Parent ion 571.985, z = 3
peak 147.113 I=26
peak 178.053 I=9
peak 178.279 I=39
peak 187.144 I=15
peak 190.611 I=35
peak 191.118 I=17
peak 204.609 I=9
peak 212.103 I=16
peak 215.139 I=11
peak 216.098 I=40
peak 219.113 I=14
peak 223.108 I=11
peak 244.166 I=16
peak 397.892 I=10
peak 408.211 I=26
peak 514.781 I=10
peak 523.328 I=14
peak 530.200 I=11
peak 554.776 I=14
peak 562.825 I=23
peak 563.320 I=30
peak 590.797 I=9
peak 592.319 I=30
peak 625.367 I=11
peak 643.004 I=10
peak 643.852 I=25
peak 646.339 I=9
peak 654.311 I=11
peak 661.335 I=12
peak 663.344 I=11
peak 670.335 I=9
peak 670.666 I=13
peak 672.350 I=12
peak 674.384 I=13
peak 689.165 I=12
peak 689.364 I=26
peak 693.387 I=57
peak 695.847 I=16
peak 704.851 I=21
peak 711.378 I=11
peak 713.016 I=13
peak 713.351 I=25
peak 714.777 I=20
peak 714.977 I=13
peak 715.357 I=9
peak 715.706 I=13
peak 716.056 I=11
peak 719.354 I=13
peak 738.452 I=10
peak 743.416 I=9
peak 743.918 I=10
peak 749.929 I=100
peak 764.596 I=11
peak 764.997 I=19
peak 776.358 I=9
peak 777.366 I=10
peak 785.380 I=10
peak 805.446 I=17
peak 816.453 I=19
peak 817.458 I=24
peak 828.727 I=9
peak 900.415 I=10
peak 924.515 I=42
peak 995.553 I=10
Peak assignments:
147.113 y1+
216.098 b2+
643.852 y11++
693.387 y12++
749.929 y13++
805.446 y14-NH3++
Possible identities:
#1 SQIVTNVRNTIHGFK | probable
PTMs: none
Theoretical neutral mass: 1712.9322 Da
Matched intensity: 23%
Bonds covered: 4 of 14
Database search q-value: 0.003
Measured neutral mass: 1712.933 Da

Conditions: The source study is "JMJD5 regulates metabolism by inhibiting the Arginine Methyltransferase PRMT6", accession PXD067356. Species in the dataset: Homo sapiens and Mus musculus. Experimental condition: genotype: JMJD5 wild type. Digestion: trypsin. MS instrument: Orbitrap Fusion Lumos | fragmentation: HCD.